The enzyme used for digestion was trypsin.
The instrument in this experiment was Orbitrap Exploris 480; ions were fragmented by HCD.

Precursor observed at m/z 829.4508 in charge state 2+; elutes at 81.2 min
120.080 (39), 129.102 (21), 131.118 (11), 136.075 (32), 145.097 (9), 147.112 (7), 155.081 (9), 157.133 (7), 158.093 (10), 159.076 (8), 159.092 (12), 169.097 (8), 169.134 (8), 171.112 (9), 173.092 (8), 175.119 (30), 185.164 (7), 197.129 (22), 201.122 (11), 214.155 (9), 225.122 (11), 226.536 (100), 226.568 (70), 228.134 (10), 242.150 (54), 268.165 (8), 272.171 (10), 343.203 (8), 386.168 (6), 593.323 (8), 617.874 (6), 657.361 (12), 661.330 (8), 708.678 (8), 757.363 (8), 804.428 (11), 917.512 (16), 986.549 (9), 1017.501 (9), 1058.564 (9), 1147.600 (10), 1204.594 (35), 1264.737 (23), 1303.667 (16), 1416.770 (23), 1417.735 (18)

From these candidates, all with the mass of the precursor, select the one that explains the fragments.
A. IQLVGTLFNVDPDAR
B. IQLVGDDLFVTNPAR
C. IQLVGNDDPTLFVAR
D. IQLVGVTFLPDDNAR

Candidate B. How many b and y ions match? 6 for A, 9 for B, 5 for C and 5 for D.

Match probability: 99%
Assigned peaks: 120.080 [imm F]; 158.093 [y1-17]; 175.119 [y1]; 214.155 [a2]; 225.122 [b2-17]; 242.150 [b2]; 343.203 [y3]; 657.361 [y6]; 804.428 [y7]; 917.512 [y8]; 1204.594 [y11]; 1303.667 [y12]; 1416.770 [y13]